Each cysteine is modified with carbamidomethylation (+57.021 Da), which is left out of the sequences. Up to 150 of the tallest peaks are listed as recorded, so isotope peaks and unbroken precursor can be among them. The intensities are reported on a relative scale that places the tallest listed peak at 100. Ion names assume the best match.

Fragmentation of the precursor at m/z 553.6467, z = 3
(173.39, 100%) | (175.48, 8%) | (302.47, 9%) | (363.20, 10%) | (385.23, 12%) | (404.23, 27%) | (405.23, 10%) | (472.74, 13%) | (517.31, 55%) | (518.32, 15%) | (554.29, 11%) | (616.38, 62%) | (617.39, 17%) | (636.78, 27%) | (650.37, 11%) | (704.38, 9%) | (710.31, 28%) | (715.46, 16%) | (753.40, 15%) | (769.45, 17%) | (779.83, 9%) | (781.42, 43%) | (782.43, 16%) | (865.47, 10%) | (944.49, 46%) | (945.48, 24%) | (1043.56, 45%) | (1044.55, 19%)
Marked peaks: 404.23 is y4; 517.31 is y5; 616.38 is y6; 781.42 is b7; 944.49 is b8; 472.74 is b8^2; 1043.56 is b9; 405.23 is y4 M+1; 518.32 is y5 M+1; 617.39 is y6 M+1; 782.43 is b7 M+1; 945.48 is b8 M+1; 1044.55 is b9 M+1
Rank 1: ARLPEVDYVVITAGR - 90%
PTMs: none
Molecular formula: C74H123N21O22
Precursor error: +1.9 ppm
Explained intensity: 57%
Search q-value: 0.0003
Measured neutral mass: 1657.918 Da
Peptide ends: one end was not made by the enzyme

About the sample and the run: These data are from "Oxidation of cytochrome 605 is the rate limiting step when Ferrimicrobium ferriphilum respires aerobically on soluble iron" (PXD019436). The sample is from Ferrimicrobium acidiphilum DSM 19497. Experimental condition: run type: fraction series; strain: DSM 19497; material: cells; fraction: basic reverse phase fraction 11. Digested with trypsin. Instrument and fragmentation method: Orbitrap Fusion, HCD.